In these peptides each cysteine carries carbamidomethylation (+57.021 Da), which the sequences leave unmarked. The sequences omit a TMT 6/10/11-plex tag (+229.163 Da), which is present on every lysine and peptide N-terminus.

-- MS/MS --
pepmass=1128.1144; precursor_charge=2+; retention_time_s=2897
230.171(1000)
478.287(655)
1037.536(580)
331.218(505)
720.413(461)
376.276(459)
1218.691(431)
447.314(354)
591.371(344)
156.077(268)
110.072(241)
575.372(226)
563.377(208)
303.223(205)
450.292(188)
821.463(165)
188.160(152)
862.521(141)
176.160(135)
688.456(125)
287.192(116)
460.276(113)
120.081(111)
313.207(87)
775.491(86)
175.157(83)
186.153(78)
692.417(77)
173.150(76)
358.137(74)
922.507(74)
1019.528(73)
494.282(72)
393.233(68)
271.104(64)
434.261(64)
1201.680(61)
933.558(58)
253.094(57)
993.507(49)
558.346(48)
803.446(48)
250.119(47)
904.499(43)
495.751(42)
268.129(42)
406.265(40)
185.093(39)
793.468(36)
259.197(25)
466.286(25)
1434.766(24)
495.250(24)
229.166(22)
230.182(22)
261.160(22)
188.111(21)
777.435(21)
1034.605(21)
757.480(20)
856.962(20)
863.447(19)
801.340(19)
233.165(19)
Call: TFIETTDPSTASSLQAK
Certainty: near certain, 99%
Mods: only the fixed ones | Monoisotopic mass: 2254.2098 Da | Mass error: +2.0 ppm | Matched intensity: 77% | Backbone bonds with an ion: 15 of 16 | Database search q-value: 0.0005 | Observed mass: 2254.214 Da
Fragment ions: 120.081 [immonium F], 185.093 [internal PS], 230.171 [tag ion], 233.165 [internal FI-CO], 261.160 [internal FI], 303.223 [a(1)], 331.218 [b(1)], 376.276 [y(1)], 447.314 [y(2)], 450.292 [a(2)], 460.276 [b(2)-H2O], 478.287 [b(2)], 558.346 [y(3)-NH3], 563.377 [a(3)], 575.372 [y(3)], 591.371 [b(3)], 688.456 [y(4)], 692.417 [a(4)], 720.413 [b(4)], 757.480 [y(5)-H2O], 775.491 [y(5)], 793.468 [a(5)], 803.446 [b(5)-H2O], 821.463 [b(5)], 862.521 [y(6)], 904.499 [b(6)-H2O], 922.507 [b(6)], 933.558 [y(7)], 1019.528 [b(7)-H2O], 1034.605 [y(8)], 1037.536 [b(7)], 1218.691 [y(10)], 1434.766 [y(12)]

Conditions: Source species: Mus musculus. Digested with trypsin. MS instrument: Q Exactive | fragmentation: HCD.